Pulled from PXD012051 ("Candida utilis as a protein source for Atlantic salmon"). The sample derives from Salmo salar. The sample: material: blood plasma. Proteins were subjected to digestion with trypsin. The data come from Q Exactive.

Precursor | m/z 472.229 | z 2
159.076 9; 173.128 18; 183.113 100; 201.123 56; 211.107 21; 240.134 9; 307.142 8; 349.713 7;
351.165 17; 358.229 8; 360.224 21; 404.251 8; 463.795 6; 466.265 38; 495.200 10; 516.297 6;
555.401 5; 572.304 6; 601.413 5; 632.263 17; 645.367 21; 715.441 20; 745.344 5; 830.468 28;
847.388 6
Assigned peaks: 307.14 y(2) +C[+57.0215]K, 495.20 y(4) +GM, 632.26 y(5) +H, 745.34 y(6) +I
Best candidate: PTIHGMC[+57.0215]K
Match confidence: 0.90
Chemical formula: C39H66N12O11S2; Theoretical neutral mass: 942.4415 Da; Order not shown by the fragments: P1-T2, G5-M6, C7-K8